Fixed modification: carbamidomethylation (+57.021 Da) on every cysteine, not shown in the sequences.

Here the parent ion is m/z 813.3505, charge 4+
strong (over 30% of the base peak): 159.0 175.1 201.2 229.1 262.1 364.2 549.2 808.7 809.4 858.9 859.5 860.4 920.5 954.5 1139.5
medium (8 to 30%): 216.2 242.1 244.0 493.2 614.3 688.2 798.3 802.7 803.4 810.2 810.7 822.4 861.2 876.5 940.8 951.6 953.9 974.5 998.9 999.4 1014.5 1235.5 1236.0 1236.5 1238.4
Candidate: GGGGYTCQSGSGWDEFTKHVTSECLGWMR
Confidence in the match: almost certain, 99%
PTMs: only the fixed ones
Formula: C138H200N40O46S3
Theoretical neutral mass: 3249.3703 Da
Protein match: Desmoplakin (DSP, P15924)
Taxon: Homo sapiens
Neutral mass: 3249.373 Da
Stretches of unproven order: C7-Q8, S9-D14, T17-K18, H19-V20, T21-S22, C24-L25, G26-M28
What each peak is: imm. W = 159.0; y1 = 175.1; b4 = 229.1; a5 = 364.2; b6 = 493.2; y4 = 549.2; y11^2+ = 688.2; y13^2+ = 803.4; y6 = 822.4; y14^2+ = 876.5; b26^3+ or y23^3+ = 920.5; y15^2+ = 940.8; y7 = 951.6; y24^3+ = 953.9; y16^2+ or b19-17^2+ = 998.9; y9 = 1139.5; y21^2+ = 1236.0; b13-17 or y10 = 1238.4

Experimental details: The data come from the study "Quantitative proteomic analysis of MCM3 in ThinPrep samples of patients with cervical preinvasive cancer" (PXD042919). Sample from Homo sapiens. Conditions of this sample: material: cervical cytology cells (ThinPrep liquid-based sample); method: Orbitrap Fusion Lumos, DDA. Cleavage enzyme: trypsin. Fragment masses are of low resolution, good to about 0.5 m/z.